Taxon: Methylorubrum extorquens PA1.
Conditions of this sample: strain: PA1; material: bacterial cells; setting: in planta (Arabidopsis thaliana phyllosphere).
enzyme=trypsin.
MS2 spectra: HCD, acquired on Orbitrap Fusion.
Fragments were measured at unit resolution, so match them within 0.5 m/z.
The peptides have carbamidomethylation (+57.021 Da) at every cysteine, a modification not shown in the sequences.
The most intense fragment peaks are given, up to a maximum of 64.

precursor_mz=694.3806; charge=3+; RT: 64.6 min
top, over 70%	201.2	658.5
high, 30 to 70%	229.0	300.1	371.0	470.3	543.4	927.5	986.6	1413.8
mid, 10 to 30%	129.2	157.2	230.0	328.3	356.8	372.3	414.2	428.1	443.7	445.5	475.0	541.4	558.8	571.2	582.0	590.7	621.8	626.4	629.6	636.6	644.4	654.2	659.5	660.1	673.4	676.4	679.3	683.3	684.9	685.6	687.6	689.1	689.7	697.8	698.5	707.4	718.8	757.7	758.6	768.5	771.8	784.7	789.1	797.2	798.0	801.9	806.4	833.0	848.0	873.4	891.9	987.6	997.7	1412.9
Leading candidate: DLAAVAKPTEVNDVDVAVVR (confident)
Chemical formula: C90H153N25O31
Precursor error: +1.7 ppm
Intensity explained: 46%
Backbone bonds with an ion: 10 of 19
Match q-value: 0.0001
Measured neutral mass: 2080.120 Da
Fragment assignments:
| m/z | ion |
|---|---|
| 658.5 | y6 |
| 201.2 | a2 |
| 300.1 | b3 |
| 927.5 | y18(2+) |
| 986.6 | y9 |
| 470.3 | b5 |
| 371.0 | b4 |
| 543.4 | y5 |
| 229.0 | b2 |
| 659.5 | y6 isotope |
| 891.9 | y17(2+) |
| 1412.9 | y13 |
| 541.4 | b6 |
| 987.6 | y9 isotope |
| 157.2 | y1-H2O |
| 757.7 | y7 |
| 806.4 | y15(2+) |
| 571.2 | y16(3+) |